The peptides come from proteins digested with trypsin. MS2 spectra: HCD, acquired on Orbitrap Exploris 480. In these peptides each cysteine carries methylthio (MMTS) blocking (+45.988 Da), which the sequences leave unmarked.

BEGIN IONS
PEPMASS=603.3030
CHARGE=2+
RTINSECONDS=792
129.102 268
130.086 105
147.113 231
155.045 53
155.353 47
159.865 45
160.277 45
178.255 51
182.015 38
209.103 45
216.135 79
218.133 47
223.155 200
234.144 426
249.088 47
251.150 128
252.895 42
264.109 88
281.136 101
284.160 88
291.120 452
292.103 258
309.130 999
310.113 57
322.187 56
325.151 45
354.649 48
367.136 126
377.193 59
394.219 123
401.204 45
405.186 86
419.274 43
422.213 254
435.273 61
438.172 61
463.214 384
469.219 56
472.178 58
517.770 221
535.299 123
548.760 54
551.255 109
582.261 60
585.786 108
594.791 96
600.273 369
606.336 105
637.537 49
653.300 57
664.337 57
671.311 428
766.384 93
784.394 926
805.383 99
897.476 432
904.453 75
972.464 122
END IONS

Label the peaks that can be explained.
309.130  b3
784.394  y8
291.120  b3-H2O
897.476  y9
671.311  y7
234.144  y2
463.214  y5
600.273  y6
129.102  y1-H2O
292.103  b3-NH3
422.213  b4
147.113  y1
517.770  y10^2+
223.155  internal HI-CO
251.150  internal HI
367.136  internal HGGD
535.299  b5
394.219  a4
972.464  b10
130.086  y1-NH3
606.336  b6
281.136  a3
594.791  precursor-NH3^2+
766.384  y8-H2O
405.186  b4-NH3
216.135  y2-H2O
435.273  internal HILA
582.261  y6-H2O
653.300  y7-H2O
322.187  internal LAH
155.045  b2-NH3
209.103  internal AH

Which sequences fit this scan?
GNHILAHGGDSK
Match probability: 0.99
Not ruled out: none in contention